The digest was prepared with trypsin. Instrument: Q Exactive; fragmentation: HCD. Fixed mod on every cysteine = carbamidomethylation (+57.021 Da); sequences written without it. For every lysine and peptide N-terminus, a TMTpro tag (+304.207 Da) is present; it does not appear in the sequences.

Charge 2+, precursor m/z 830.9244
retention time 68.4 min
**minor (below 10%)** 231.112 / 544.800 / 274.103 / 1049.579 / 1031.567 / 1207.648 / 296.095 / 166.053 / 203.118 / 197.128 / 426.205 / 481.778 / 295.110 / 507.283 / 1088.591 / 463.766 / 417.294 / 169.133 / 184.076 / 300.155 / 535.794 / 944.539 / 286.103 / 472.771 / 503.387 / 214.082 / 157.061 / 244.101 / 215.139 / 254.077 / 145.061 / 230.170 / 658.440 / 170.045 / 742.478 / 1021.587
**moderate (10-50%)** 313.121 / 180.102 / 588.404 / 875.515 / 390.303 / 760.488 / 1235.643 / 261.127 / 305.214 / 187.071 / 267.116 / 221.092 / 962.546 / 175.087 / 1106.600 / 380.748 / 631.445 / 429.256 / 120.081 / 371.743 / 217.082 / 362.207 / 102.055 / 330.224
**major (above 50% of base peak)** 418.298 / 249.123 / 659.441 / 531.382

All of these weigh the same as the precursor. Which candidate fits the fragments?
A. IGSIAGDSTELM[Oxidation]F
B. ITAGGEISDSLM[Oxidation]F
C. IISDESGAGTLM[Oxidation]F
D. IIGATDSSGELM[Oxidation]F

Pick D, IIGATDSSGELM[Oxidation]F. Matched b and y fragment ions: 5 for A, 4 for B, 5 for C and 12 for D.

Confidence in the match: 0.99
Assignments: 418.30 is b1, 249.12 is y2-CH4SO, 659.44 is b4, 531.38 is b2, 313.12 is y2, 588.40 is b3, 875.52 is b6, 390.30 is a1, 760.49 is b5, 1235.64 is b10, 261.13 is int. LM[Oxidation], 305.21 is tag ion, 187.07 is int. GE, 962.55 is b7, 1106.60 is b9, 631.45 is a4, 120.08 is F immonium, 217.08 is int. TD, 362.21 is y3-CH4SO, 102.06 is E immonium, 274.10 is int. SGE, 1049.58 is b8, 1031.57 is b8-H2O, 1207.65 is a10, 426.21 is y3, 295.11 is y2-H2O, 1088.59 is b9-H2O, 300.16 is int. GEL, 944.54 is b7-H2O, 503.39 is a2, 145.06 is int. SG, 742.48 is b5-H2O, 1021.59 is a8